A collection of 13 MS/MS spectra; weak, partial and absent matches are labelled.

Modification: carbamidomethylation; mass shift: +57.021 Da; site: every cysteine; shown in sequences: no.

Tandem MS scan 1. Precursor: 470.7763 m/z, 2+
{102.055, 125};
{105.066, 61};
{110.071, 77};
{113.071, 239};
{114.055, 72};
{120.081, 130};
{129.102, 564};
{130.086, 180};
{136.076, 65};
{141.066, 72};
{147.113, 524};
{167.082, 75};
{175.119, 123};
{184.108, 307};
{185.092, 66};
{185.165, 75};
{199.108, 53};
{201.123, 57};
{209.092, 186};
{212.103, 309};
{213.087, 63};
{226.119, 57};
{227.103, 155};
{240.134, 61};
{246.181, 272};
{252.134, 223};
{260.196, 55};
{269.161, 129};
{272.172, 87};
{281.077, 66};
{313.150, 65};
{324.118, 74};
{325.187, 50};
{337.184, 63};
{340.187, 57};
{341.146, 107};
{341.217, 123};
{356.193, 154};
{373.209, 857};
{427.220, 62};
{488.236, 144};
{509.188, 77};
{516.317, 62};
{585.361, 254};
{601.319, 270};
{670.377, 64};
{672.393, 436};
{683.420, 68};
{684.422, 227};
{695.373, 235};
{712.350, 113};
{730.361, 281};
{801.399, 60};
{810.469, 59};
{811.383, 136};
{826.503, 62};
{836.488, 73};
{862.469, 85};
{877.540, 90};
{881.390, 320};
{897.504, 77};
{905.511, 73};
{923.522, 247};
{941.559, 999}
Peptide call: [+26.0157]-NKSPIEVK - medium, 80% or anything else - very low, 20%
Fragment matches:
ion	m/z
y1	147.113
y2	246.181
y5	585.361
y6	672.393
b1	141.066
b2	269.161
b3	356.193
b6	695.373
y1-H2O	129.102
y1-NH3	130.086
b2-NH3	252.134
a1	113.071
internal-PIE	340.187
internal-SPIE	427.220
imm(E)	102.055

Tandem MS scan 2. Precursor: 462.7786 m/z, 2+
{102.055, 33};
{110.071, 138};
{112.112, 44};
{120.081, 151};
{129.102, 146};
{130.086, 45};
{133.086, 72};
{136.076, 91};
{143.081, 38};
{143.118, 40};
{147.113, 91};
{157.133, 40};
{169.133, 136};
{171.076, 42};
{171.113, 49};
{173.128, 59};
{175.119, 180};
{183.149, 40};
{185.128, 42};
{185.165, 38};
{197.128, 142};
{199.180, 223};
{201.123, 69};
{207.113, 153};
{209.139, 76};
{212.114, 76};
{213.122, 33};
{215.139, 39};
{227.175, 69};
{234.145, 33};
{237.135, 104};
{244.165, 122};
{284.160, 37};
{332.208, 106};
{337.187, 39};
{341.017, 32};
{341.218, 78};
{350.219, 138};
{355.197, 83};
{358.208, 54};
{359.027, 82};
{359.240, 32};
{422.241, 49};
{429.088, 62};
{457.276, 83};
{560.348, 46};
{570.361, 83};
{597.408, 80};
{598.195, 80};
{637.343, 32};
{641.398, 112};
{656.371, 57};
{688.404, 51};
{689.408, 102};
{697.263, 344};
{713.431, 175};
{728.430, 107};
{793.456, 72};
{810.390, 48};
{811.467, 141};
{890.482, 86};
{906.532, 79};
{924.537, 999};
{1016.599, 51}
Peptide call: no peptide assigned

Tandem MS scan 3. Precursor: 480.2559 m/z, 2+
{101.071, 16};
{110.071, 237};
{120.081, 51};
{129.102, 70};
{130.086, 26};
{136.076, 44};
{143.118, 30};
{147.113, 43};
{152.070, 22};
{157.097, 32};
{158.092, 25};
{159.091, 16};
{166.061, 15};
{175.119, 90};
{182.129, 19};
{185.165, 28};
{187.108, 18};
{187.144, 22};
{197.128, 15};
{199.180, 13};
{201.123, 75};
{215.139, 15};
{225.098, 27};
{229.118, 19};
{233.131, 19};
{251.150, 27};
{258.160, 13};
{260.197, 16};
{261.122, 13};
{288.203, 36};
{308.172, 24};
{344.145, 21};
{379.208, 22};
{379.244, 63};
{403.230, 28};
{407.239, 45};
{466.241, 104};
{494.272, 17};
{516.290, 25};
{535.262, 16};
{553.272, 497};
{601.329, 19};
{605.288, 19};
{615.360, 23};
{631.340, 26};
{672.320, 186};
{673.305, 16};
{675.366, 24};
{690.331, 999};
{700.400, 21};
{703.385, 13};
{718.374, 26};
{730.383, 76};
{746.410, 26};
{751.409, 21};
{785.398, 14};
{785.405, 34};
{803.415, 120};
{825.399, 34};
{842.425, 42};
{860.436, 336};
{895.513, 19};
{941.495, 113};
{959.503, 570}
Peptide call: VGIHSSGFR - high, 99%
Peptide ends: one end was not made by the enzyme; Order not shown by the fragments: G7-F8
Fragment matches:
ion	m/z
y1	175.119
y3	379.208
y4	466.241
y5	553.272
y6	690.331
y7	803.415
y8	860.436
b2	157.097
b4	407.239
b5	494.272
b8	785.398
y1-NH3	158.092
y5-H2O	535.262
y6-H2O	672.320
y6-NH3	673.305
y7-H2O	785.405
y8-H2O	842.425
a2	129.102
a4	379.244
parent	959.503
internal-HS	225.098
internal-IH	251.150
internal-GIH	308.172
imm(H)	110.071
imm(F)	120.081

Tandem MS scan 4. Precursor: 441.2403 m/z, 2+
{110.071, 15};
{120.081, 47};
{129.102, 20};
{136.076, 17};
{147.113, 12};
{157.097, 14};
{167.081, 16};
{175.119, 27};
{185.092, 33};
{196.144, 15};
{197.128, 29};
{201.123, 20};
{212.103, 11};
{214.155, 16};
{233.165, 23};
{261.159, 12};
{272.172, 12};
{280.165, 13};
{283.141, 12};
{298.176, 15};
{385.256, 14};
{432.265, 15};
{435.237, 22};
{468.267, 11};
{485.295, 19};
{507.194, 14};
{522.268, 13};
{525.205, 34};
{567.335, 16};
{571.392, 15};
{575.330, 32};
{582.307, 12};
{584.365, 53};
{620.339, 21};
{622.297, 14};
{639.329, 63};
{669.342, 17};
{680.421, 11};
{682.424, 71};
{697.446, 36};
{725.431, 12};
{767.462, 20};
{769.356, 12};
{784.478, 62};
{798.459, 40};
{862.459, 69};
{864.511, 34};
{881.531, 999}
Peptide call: QLGFM[+15.9949]LR as its M+1 isotope - medium, 75% or anything else - very low, 25%
Fragment matches:
ion	m/z
y1	175.119
y3	435.237
y4	582.307
y5	639.329
y4-NH3^2+	283.141
y5-CH4SO	575.330
y5-NH3	622.297
a2	214.155
imm(F)	120.081

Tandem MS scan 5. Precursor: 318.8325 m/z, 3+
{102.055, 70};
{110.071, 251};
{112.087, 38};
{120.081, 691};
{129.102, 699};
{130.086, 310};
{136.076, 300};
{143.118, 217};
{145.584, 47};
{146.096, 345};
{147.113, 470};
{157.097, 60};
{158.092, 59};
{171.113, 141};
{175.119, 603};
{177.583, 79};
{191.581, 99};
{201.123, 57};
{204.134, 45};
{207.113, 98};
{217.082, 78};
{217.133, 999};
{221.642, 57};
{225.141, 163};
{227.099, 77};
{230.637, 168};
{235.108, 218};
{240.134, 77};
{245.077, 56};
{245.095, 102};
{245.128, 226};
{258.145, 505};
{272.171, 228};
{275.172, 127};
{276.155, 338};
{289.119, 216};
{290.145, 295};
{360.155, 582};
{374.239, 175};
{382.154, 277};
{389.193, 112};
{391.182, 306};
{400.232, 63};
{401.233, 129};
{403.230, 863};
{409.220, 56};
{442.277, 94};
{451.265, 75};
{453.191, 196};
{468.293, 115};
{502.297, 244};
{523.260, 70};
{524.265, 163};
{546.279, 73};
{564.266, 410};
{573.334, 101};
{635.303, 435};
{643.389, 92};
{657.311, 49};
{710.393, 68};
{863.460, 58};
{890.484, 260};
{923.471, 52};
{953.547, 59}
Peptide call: [+42.0106]-AMHAVIDR - medium, 75% or anything else - very low, 25%
Fragment matches:
ion	m/z
y1	175.119
y2	290.145
y3	403.230
y4	502.297
y5	573.334
y6	710.393
b2	245.095
b3	382.154
b3^2+	191.581
b4	453.191
b4^2+	227.099
y1-NH3	158.092
imm(H)	110.071
imm(R-NH3)	112.087

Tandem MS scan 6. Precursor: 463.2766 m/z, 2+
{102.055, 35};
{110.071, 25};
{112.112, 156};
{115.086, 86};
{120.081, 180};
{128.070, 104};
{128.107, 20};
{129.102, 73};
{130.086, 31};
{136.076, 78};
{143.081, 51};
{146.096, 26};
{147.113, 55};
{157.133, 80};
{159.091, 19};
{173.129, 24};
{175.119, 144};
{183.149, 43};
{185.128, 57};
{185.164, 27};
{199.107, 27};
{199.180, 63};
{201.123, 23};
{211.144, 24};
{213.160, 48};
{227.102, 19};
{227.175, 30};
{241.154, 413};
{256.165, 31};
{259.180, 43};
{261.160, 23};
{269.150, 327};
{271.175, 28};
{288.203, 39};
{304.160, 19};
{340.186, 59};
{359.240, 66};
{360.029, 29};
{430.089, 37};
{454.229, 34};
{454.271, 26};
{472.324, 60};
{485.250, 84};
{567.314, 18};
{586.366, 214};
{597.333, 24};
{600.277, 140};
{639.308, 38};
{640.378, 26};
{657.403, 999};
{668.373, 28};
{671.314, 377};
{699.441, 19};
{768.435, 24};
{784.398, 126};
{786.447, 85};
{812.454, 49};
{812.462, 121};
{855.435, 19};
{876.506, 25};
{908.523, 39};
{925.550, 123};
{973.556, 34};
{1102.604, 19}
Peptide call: [+26.0157]-IEANLALR - fairly high, 85% or anything else - very low, 15%
Order not shown by the fragments: none
Fragment matches:
ion	m/z
y1	175.119
y2	288.203
y3	359.240
y4	472.324
y5	586.366
y6	657.403
y7	786.447
b2	269.150
b3	340.186
b4	454.229
b5	567.314
y2-NH3	271.175
y6-NH3	640.378
y7-H2O	768.435
a1	112.112
a2	241.154
parent-H2O^2+	454.271
parent	925.550
internal-LA-CO	157.133
internal-LA	185.128
imm(E)	102.055

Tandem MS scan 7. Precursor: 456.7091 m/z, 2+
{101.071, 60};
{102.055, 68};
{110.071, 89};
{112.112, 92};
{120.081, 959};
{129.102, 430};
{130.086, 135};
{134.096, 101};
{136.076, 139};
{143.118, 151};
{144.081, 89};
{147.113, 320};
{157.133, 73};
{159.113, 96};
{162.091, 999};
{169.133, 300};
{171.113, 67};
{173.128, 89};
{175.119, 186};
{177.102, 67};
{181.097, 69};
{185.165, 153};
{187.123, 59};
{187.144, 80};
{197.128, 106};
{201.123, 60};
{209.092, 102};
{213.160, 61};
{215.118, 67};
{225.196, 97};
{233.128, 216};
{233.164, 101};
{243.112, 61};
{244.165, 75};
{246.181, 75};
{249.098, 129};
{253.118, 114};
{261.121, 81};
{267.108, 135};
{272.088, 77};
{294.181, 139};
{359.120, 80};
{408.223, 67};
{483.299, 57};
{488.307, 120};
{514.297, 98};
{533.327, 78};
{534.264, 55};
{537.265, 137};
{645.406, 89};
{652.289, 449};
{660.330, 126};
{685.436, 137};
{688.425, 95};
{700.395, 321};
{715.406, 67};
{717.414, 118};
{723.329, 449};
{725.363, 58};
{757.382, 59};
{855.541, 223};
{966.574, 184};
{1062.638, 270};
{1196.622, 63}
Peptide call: [+42.0106]-FADENFK - medium, 80% or anything else - very low, 20%
Fragment matches:
ion	m/z
y1	147.113
y2	294.181
y3	408.223
y4	537.265
y5	652.289
y6	723.329
b2	261.121
y1-H2O	129.102
y1-NH3	130.086
b2-H2O	243.112
a1	162.091
a2	233.128
internal-DEN	359.120
imm(E)	102.055
imm(F)	120.081

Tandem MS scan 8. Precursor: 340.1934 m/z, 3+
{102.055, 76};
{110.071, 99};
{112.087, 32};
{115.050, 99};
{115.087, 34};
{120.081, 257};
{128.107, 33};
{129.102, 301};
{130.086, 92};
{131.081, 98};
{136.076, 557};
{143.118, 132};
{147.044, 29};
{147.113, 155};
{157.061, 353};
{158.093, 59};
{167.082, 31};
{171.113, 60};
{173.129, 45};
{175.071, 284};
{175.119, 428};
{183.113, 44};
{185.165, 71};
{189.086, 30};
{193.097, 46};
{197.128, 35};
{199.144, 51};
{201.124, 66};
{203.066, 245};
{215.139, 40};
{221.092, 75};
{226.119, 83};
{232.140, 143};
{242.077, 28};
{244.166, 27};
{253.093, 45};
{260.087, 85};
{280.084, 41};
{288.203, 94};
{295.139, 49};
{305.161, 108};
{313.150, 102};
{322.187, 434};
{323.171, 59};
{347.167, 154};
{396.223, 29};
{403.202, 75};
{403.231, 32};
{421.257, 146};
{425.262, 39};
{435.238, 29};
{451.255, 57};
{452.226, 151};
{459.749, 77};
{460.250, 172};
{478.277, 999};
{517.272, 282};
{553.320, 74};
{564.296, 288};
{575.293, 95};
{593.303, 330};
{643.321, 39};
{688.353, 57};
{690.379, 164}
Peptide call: VLDHQIHR as its M+1 isotope - high, 98%
Order not shown by the fragments: L2-D3, I6-H7
Fragment matches:
ion	m/z
y1	175.119
y3	425.262
y4	553.320
y5	690.379
y7^2+	459.749
b5	593.303
y1-NH3	158.093
b5-H2O	575.293
a2	185.165
imm(H)	110.071
imm(R-NH3)	112.087
y7^2+ M+1	460.250

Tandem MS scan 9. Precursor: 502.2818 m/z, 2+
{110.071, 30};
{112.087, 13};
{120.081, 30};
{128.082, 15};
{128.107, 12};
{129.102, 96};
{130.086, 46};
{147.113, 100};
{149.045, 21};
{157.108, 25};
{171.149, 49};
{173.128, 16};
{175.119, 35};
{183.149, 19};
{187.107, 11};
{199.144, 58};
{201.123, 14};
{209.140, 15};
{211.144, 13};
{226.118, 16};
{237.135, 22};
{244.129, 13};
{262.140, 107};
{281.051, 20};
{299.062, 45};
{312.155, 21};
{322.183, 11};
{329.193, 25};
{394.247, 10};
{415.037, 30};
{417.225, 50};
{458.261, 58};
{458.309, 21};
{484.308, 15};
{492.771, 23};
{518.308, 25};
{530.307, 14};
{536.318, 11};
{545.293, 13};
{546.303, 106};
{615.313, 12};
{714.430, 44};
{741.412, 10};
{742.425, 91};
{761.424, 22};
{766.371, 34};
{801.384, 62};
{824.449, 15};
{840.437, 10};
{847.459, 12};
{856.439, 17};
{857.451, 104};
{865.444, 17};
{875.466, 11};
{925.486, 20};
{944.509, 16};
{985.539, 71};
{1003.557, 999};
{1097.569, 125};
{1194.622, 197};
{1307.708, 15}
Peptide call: RP[+15.9949]YIPVDK - very low, 15% or RPYIP[+15.9949]VDK - very low, 10% or anything else - medium, 75%
The peaks do not settle the modification site.
Fragment matches (top candidate):
ion	m/z
y1	147.113
y2	262.140
y4	458.261
y7	847.459
b4	546.303
b5^2+	322.183
b6	742.425
b7	857.451
y1-H2O	129.102
y1-NH3	130.086
y2-H2O	244.129
a4	518.308
a6	714.430
parent	1003.557
internal-PVD	312.155
imm(R-NH3)	112.087

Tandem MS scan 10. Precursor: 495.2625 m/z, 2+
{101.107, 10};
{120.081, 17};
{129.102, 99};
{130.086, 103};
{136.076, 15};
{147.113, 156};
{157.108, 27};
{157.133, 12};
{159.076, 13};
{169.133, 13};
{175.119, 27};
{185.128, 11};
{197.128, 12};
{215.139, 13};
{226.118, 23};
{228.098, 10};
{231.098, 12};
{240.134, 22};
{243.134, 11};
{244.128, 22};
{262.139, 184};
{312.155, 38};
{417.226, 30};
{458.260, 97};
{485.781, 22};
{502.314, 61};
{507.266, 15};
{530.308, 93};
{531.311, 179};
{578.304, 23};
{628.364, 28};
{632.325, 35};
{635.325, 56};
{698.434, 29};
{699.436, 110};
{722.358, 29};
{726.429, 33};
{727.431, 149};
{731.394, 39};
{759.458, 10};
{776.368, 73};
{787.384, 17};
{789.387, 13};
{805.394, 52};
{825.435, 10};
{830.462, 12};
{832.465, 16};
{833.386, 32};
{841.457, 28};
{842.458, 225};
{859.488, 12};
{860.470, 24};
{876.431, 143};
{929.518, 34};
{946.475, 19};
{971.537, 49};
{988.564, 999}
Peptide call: LAT[-18.0106]SGANFAR - low, 40% or anything else - low, 60%
Fragment matches:
ion	m/z
y1	175.119
y4	507.266
y5	578.304
y6	635.325
y7	722.358
y8	805.394
y9	876.431
b2	185.128
y1-H2O	157.108
y8-H2O	787.384
a2	157.133
imm(F)	120.081

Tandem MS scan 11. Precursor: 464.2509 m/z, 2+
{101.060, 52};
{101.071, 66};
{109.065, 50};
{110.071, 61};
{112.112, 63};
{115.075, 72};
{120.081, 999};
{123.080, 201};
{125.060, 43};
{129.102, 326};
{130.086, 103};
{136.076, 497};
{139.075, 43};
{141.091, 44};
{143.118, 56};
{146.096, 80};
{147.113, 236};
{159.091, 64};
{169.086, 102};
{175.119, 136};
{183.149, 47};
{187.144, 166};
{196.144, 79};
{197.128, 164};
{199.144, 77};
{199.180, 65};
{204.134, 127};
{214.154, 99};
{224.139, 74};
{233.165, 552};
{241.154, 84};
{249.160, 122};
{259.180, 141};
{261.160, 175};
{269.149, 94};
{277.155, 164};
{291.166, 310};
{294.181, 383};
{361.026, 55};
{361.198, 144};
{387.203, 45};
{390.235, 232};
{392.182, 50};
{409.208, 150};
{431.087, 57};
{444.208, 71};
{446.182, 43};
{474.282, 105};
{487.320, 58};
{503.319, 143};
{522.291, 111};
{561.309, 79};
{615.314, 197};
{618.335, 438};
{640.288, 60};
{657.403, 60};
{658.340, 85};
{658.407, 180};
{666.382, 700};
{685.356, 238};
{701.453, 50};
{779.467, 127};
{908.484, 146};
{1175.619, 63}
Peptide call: QLYIDFK as its M+1 isotope - fairly high, 90%
Order not shown by the fragments: Q1-L2
Fragment matches:
ion	m/z
y1	147.113
y2	294.181
y3	409.208
y4	522.291
y5	685.356
y1-H2O	129.102
y1-NH3	130.086
y2-NH3	277.155
y3-NH3	392.182
b2-H2O	224.139
b3-H2O	387.203
b5-H2O	615.314
a1	101.071
a2	214.154
imm(F)	120.081
imm(Y)	136.076

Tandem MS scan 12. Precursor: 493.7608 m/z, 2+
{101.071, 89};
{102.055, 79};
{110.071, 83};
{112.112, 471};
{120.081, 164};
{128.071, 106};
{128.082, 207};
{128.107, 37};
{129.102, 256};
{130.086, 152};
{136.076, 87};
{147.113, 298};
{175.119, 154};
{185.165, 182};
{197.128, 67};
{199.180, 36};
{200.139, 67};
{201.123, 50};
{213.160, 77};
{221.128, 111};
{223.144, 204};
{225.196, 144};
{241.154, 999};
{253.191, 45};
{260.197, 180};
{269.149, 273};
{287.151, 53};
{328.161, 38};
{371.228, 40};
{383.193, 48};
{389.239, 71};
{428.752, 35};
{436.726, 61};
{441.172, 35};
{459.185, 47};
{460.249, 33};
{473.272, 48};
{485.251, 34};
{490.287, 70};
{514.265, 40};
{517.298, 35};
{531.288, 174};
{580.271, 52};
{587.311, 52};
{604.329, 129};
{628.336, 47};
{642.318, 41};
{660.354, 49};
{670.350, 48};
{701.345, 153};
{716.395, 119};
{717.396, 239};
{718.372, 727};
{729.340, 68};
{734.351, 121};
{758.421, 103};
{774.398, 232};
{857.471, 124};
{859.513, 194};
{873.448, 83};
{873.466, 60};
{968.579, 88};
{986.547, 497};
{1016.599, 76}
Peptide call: [+26.0157]-ELNNTELK - fairly high, 85% or anything else - very low, 15%
Order not shown by the fragments: E1-L2
Fragment matches:
ion	m/z
y1	147.113
y2	260.197
y3	389.239
y4	490.287
y5	604.329
y6	718.372
b2	269.149
b3	383.193
y1-H2O	129.102
y1-NH3	130.086
y3-H2O	371.228
y6-NH3	701.345
b5-H2O	580.271
a1	128.071
a2	241.154
parent-NH3^2+	485.251
internal-NNTE	459.185
imm(E)	102.055

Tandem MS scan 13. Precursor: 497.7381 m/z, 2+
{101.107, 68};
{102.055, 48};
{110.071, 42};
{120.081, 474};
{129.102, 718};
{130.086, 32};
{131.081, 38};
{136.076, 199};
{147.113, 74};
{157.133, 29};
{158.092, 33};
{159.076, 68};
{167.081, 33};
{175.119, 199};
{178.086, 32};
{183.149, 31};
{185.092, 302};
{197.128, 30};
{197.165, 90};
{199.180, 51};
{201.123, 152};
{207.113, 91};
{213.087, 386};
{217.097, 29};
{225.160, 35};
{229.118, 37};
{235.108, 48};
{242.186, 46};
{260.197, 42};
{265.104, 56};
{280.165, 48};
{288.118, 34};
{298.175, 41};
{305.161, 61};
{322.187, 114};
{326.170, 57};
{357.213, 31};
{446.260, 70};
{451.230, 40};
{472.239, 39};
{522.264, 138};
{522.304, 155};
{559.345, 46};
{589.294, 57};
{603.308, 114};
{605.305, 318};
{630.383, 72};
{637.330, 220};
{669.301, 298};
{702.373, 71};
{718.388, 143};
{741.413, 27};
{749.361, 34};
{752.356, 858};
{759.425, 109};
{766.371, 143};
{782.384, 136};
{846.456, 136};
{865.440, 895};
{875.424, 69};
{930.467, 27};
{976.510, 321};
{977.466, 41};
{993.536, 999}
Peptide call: [+26.0157]-DAIM[+15.9949]AEFR - fairly high, 85% or anything else - very low, 15%
Order not shown by the fragments: D1-A2
Fragment matches:
ion	m/z
y1	175.119
y2	322.187
y3	451.230
y4	522.264
y5	669.301
y6	782.384
b2	213.087
b3	326.170
y1-NH3	158.092
y2-NH3	305.161
y5-CH4SO	605.305
y6-CH4SO	718.388
a2	185.092
a3	298.175
imm(E)	102.055
imm(F)	120.081

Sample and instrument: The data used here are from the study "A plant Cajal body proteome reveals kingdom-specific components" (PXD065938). The analysed material came from Nicotiana benthamiana. The enzyme used for digestion was trypsin. Charge deconvolution was applied to those fragments whose charge was readable.